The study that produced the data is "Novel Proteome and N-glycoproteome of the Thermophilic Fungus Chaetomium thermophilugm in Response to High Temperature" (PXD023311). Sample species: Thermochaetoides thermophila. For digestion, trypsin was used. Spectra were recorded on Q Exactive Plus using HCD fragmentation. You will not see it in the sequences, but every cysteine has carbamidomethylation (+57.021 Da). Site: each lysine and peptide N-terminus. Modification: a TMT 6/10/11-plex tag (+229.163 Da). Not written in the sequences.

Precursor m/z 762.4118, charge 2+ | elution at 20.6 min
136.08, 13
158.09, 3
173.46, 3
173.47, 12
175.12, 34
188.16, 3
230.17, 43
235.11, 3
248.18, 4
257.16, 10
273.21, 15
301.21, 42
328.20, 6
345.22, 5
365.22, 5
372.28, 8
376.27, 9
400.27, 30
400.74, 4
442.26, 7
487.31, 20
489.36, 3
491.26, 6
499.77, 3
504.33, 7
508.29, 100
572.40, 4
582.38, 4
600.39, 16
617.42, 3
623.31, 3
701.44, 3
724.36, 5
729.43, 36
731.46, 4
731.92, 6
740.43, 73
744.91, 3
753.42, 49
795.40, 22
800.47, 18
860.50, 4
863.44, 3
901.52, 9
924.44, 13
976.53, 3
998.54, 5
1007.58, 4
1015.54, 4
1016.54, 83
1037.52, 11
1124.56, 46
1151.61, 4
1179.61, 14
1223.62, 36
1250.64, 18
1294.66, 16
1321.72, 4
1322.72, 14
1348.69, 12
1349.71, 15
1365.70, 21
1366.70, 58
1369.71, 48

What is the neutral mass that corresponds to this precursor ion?
1522.809 Da, where the mass equals 2 times (m/z − 1.00728).

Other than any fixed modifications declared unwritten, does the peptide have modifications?
Nope.

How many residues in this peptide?
12 residues long.

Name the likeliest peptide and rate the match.
AVSLEATDYAVR
Confidence: 0.90
Next best: none found

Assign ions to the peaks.
- 175.12: y1
- 345.22: y3
- 508.29: y4
- 623.31: y5
- 724.36: y6
- 795.40: y7
- 924.44: y8
- 1037.52: y9
- 1124.56: y10
- 1223.62: y11
- 301.21: b1
- 400.27: b2
- 487.31: b3
- 600.39: b4
- 729.43: b5
- 800.47: b6
- 901.52: b7
- 1016.54: b8
- 1179.61: b9
- 1250.64: b10
- 1349.71: b11
- 158.09: y1-NH3
- 257.16: y2-NH3
- 328.20: y3-NH3
- 491.26: y4-NH3
- 582.38: b4-H2O
- 998.54: b8-H2O
- 273.21: a1
- 372.28: a2
- 572.40: a4
- 701.44: a5
- 1151.61: a9
- 1321.72: a11
- 235.11: internal YA
- 136.08: imm(Y)
- 230.17: tag ion

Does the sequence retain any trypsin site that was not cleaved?
Missed cleavages: none.

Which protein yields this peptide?
Branched-chain-amino-acid aminotransferase (CTHT_0042870, G0SAN1, Chaetomium thermophilum), residues 224 to 235.

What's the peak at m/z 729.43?
The peak at m/z 729.43 comes from b5, that is, the first 5 residues (AVSLE), charge 1+.